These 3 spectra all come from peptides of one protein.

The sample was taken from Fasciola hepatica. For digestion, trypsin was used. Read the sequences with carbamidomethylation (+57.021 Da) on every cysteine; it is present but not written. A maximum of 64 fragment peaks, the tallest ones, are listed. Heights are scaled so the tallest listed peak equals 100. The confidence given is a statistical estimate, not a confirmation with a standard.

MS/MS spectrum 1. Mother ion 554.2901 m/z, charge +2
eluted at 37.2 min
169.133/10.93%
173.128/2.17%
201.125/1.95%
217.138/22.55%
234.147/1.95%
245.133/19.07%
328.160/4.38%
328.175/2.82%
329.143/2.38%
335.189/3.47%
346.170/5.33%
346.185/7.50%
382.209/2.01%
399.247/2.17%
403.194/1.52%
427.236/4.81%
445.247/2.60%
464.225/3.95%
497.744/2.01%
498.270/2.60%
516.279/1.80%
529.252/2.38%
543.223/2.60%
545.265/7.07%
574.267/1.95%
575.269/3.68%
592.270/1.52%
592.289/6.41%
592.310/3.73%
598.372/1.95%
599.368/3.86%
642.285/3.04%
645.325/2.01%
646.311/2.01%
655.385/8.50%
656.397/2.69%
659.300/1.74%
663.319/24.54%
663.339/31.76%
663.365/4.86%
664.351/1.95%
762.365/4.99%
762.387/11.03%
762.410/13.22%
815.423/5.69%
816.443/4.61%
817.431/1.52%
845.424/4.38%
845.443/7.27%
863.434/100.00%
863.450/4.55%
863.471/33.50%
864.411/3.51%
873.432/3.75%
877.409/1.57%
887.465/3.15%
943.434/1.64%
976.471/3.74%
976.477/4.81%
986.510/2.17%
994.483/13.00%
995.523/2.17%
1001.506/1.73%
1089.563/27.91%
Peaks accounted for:
234.15  y2+ +SK
335.19  y3+ +T
592.29  y5+ +QE
663.34  y6+ +A
762.41  y7+ +V
863.45  y8+ +T
994.48  y9+ +M
497.74  y9++
245.13  b2+ +LM
346.19  b3+ +T
445.25  b4+ +V
516.28  b5+ +A
575.27  y5-NH3+
645.33  y6-H2O+
646.31  y6-NH3+
845.44  y8-H2O+
976.48  y9-H2O+
328.18  b3-H2O+
427.24  b4-H2O+
498.27  b5-H2O+
217.14  a2+
329.14  int AQE
Call: LMTVAQETSK
Confidence: 99%
Not ruled out: none found

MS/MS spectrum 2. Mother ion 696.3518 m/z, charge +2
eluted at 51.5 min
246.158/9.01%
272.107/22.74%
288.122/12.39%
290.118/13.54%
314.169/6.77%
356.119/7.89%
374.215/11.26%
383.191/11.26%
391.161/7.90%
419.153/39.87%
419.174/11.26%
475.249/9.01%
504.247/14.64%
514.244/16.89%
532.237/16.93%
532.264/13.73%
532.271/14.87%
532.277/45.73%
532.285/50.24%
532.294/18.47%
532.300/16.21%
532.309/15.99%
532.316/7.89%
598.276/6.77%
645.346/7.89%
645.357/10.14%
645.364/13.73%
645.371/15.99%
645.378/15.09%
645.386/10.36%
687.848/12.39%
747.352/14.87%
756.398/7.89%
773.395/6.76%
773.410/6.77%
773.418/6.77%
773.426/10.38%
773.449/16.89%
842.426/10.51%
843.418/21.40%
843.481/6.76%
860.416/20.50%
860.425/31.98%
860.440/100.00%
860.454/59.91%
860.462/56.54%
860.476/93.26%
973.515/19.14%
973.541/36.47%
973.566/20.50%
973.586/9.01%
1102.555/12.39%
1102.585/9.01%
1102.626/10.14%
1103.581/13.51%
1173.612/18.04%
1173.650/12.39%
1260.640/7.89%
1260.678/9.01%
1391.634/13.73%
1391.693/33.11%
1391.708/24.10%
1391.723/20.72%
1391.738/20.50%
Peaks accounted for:
246.16  y2+ +AR
374.22  y3+ +Q
532.29  y5+ +GT
645.37  y6+ +I
773.43  y7+ +Q
860.46  y8+ +S
973.54  y9+ +I
1102.59  y10+ +E
1173.61  y11+ +A
1260.64  y12+ +S
290.12  b3+ +MSA
419.15  b4+ +E
532.24  b5+ +I
860.42  b8+ +SQI
756.40  y7-NH3+
843.42  y8-NH3+
272.11  b3-H2O+
504.25  a5+
687.85  precursor-NH3++
1391.69  precursor+
314.17  int AEI
Call: MSAEISQIGTQAR
Confidence: 99%
Not ruled out: none found

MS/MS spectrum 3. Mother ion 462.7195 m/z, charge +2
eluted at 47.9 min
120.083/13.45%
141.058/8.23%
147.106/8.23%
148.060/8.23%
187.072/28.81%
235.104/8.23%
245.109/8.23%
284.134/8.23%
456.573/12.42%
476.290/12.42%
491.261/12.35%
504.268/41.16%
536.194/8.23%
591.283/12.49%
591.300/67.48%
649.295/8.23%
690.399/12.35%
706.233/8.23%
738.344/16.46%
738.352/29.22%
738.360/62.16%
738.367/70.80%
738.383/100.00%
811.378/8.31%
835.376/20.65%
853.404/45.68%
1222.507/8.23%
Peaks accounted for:
504.27  y4+
591.30  y5+ +S
738.37  y6+ +F
853.40  y7+ +D
187.07  b2+ +AD
536.19  b5+ +FSD
649.30  b6+ +L
835.38  y7-H2O+
120.08  imm. F
Call: ADFSDLEK
Confidence: 99%
Not ruled out: none found

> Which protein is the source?
Charged multivesicular body protein 2b (D915_005384, A0A4E0S0J0).

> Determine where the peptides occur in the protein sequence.
MSAEISQIGTQAR (75-87), LMTVAQETSK (95-104), ADFSDLEK (190-197).

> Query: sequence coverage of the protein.
They cover 31 of 204 residues (15%).